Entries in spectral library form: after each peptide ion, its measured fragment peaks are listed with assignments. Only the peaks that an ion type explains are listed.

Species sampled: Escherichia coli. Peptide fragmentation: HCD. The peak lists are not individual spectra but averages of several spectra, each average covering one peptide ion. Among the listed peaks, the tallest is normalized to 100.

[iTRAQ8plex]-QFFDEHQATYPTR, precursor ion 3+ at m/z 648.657
BEGIN PEAKS
picco 101.07: 16 = immonium Q
picco 102.06: 9 = immonium E
picco 110.07: 100 = immonium H
picco 136.08: 13 = immonium Y
picco 175.12: 36 = y1
picco 305.21: 26 = whole tag
picco 356.20: 10 = y3-NH3
picco 433.27: 17 = b1
picco 708.37: 12 = y6
picco 836.43: 7 = y7
picco 837.44: 7 = y7+i
picco 842.44: 8 = b4
picco 971.48: 6 = b5
END PEAKS
Assignment confidence: confident

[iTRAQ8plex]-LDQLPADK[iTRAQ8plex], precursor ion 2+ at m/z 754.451
BEGIN PEAKS
picco 101.07: 7 = immonium Q
picco 284.13: 10 = PAD internal
picco 305.21: 37 = whole tag
picco 390.30: 13 = a1
picco 418.30: 65 = b1
picco 451.32: 73 = y1
picco 533.32: 100 = b2
picco 566.35: 11 = y2
picco 633.39: 10 = a3
picco 661.38: 73 = b3
picco 734.44: 74 = y4
picco 745.45: 6 = parent-H2O(2+)
picco 746.47: 21 = a4
picco 774.47: 56 = b4
picco 847.53: 10 = y5
picco 958.56: 9 = y6-NH3
picco 975.58: 10 = y6
picco 1057.59: 19 = b7
picco 1090.61: 15 = y7
END PEAKS
Assignment confidence: confident

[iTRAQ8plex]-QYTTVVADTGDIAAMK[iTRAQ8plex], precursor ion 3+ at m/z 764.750
BEGIN PEAKS
picco 104.05: 8 = immonium M
picco 136.08: 15 = immonium Y
picco 159.08: 11 = TG internal
picco 171.11: 9 = VA internal
picco 185.13: 8 = IA internal
picco 187.07: 7 = AD internal
picco 189.09: 12 = DT-CO internal
picco 199.07: 8 = DT-H2O internal
picco 201.12: 14 = TV internal
picco 217.08: 25 = DT internal
picco 256.09: 14 = DTG-H2O internal
picco 274.10: 46 = DTG internal
picco 286.14: 18 = VAD internal
picco 288.12: 10 = ADT internal
picco 305.21: 21 = whole tag
picco 389.13: 24 = DTGD internal
picco 433.27: 67 = b1
picco 451.32: 95 = y1
picco 582.36: 72 = y2
picco 596.33: 27 = b2
picco 653.39: 83 = y3
picco 679.38: 8 = b3-H2O
picco 697.38: 20 = b3
picco 724.43: 89 = y4
picco 780.42: 45 = b4-H2O
picco 798.43: 47 = b4
picco 837.52: 12 = y5
picco 869.50: 11 = a5
picco 879.49: 25 = b5-H2O
picco 897.50: 100 = b5
picco 952.55: 8 = y6
picco 996.57: 71 = b6
picco 1009.56: 12 = y7
picco 1067.60: 35 = b7
picco 1182.63: 25 = b8
picco 1455.73: 34 = b11
END PEAKS
Assignment confidence: confident

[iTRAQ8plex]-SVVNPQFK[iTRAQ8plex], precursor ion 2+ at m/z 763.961
BEGIN PEAKS
picco 101.07: 11 = immonium Q
picco 305.21: 88 = whole tag
picco 392.24: 90 = b1
picco 451.32: 100 = y1
picco 463.32: 35 = a2
picco 473.30: 30 = b2-H2O
picco 491.31: 76 = b2
picco 562.38: 14 = a3
picco 590.38: 64 = b3
picco 598.39: 33 = y2
picco 704.43: 100 = b4
picco 823.50: 69 = y4
picco 929.54: 15 = b6
picco 937.54: 22 = y5
picco 1036.61: 13 = y6
END PEAKS
Assignment confidence: confident

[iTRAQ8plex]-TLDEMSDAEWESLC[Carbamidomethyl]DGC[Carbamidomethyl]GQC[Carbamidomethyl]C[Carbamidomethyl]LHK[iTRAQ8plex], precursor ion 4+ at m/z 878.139
BEGIN PEAKS
picco 101.07: 11 = immonium Q
picco 102.06: 13 = immonium E
picco 104.05: 18 = immonium M
picco 110.07: 38 = immonium H
picco 133.04: 16 = immonium C(cam)
picco 159.09: 100 = immonium W
picco 305.21: 26 = whole tag
picco 406.26: 10 = b1
picco 451.32: 48 = y1
picco 519.35: 7 = b2
picco 588.38: 22 = y2
picco 603.81: 6 = y7(2+)
picco 634.38: 18 = b3
picco 712.34: 11 = y9(2+)
picco 763.42: 26 = b4
picco 849.87: 16 = y11(2+)
picco 894.46: 11 = b5
picco 1021.53: 10 = y5
picco 1096.53: 18 = b7
picco 1097.52: 10 = b7+i
picco 1167.56: 14 = b8
picco 1296.60: 39 = b9
END PEAKS
Assignment confidence: confident